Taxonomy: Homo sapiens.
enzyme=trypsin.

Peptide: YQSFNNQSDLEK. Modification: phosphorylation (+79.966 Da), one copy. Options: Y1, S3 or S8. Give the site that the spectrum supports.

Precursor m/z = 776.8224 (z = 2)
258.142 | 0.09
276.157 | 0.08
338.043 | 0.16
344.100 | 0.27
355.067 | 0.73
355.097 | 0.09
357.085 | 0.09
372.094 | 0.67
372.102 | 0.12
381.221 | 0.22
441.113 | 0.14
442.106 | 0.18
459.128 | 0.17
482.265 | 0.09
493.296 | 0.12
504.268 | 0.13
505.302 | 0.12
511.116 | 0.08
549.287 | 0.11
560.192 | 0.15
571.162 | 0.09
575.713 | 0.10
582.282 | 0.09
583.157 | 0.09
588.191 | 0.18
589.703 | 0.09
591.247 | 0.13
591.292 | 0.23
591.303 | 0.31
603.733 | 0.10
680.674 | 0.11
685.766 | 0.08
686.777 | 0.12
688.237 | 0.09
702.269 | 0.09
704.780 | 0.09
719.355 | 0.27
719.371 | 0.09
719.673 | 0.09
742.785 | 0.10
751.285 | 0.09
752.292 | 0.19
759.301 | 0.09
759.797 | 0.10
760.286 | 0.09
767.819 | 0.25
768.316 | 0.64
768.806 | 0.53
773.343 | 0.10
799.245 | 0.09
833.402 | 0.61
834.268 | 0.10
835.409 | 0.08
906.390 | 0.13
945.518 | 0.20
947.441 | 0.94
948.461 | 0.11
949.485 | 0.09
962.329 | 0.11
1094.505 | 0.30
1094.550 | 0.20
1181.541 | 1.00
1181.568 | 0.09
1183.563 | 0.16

So it is Y1: Y[Phospho]QSFNNQSDLEK. Checked against b2 at 372.094 and y10 at 1181.541: Y1 fits, no fit for S3. Agreement with b2 at 372.094, y8 at 947.441 and y10 at 1181.541 is found for Y1 but not for S8.

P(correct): 99%
Identified fragments:
* 258.142 = y2-H2O
* 276.157 = y2
* 344.100 = a2
* 355.067 = b2-NH3
* 372.094 = b2
* 441.113 = b3-H2O
* 442.106 = b3-NH3
* 459.128 = b3
* 504.268 = y4
* 588.191 = b4-H2O
* 591.303 = y5
* 719.355 = y6
* 767.819 = p-H2O 2+
* 768.316 = p-NH3 2+
* 833.402 = y7
* 834.268 = b6
* 947.441 = y8
* 962.329 = b7
* 1094.505 = y9
* 1181.541 = y10